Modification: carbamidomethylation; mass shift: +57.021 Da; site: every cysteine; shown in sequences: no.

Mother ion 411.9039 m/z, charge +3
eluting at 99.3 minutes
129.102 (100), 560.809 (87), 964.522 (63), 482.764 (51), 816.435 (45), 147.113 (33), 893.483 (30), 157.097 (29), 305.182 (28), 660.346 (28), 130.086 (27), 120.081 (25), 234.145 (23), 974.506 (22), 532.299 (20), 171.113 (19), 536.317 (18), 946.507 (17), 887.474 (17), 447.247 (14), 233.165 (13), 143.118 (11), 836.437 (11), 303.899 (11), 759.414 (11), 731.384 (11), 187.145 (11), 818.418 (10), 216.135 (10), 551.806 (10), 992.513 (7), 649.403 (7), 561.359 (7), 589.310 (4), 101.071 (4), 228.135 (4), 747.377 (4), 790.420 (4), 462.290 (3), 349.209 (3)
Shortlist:
  IGVAGFRLDASK	low
  IGVAGFRIDASK	low
I/L variants: identical fragment masses.
Ions assigned (best match): 120.08 Imm-F | 129.10 y(1)-18 | 130.09 y(1)-17 | 143.12 a(2) | 147.11 y(1) | 157.10 internal-GV | 171.11 b(2) | 216.14 y(2)-18 | 228.14 internal-GVA | 234.15 y(2) | 305.18 y(3) | 447.25 y(8)(2+) | 482.76 y(9)(2+) | 532.30 y(10)(2+) | 551.81 y(11)-18(2+) | 560.81 y(11)(2+) | 893.48 y(8) | 946.51 y(9)-18 | 964.52 y(9)

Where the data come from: Derived from Homo sapiens. Sample conditions: material: stimulated saliva; extract: LysC and trypsin digest; method: nano-LC C18 reversed phase, Q Exactive HF, top12 DDA HCD. The technique used to fragment the peptides was HCD.